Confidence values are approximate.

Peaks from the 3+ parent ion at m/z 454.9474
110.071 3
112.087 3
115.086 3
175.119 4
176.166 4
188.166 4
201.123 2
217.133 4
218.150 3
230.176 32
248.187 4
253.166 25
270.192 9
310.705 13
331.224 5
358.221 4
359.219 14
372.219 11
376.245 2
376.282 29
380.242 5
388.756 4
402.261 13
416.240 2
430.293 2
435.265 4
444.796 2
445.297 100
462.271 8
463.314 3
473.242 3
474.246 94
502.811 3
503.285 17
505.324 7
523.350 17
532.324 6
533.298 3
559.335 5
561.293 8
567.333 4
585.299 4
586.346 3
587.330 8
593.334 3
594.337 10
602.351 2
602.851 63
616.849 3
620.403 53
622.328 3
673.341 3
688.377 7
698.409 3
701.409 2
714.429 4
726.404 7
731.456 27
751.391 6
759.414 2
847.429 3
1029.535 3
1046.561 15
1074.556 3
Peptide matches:
1. [+229.1629]-EDLRPFK[+229.1629] [99%]
Mass error: +9.6 ppm; Protein: Signal recognition particle receptor FtsY (ftsY, P10121); Position in protein: 478-484; Organism: Escherichia coli; Neutral mass: 1361.820 Da; Specificity: one end was not made by the enzyme; Order not fixed by the main ion series: none
Peaks accounted for:
imm R-17 112.09
y3^2+ 310.71
a1 331.22
b1 359.22
b4^2+ 372.22
y1 376.28
y4-17^2+ 380.24
y4^2+ 388.76
y5^2+ 445.30
b2 474.25
y6^2+ 502.81
y2 523.35
a3 559.34
b3 587.33
y3 620.40
b4-17 726.40

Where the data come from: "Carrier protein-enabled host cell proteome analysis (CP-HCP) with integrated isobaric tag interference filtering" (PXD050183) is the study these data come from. Taxonomy: Escherichia coli. DH5-alpha E. coli grown in LB, lysed, trypsin-digested, TMT-labelled and multiplexed with varying carrier proteome and BSA; analysed on Orbitrap Fusion by data-dependent MS2 or SPS-MS3 with real-time search. Recorded for this sample: strain: DH5-alpha; material: cell lysate digest; medium: LB broth. Protein digestion was performed with trypsin. Acquisition: HCD on Orbitrap Fusion.